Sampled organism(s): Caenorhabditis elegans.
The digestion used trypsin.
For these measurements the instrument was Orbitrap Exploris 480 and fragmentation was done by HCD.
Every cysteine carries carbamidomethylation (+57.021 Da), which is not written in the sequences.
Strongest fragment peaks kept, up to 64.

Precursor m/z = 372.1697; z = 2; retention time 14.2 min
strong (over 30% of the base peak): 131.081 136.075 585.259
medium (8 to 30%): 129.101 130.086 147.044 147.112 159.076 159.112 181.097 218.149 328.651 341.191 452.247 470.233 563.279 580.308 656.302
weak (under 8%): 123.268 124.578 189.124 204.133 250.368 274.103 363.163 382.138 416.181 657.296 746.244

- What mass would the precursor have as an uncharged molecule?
  742.325 Da, where the mass equals 2 times (m/z − 1.00728).

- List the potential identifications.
  * SADEHGK	firm

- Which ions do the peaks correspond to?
  - y1-H2O, 129.10
- y1-NH3, 130.09
- a2, 131.08
- y1, 147.11
- b2, 159.08
- y2, 204.13
- b3, 274.10
- y6(2+), 328.65
- y3, 341.19
- precursor-H2O(2+), 363.16
- y4, 470.23
- y5, 585.26
- y6, 656.30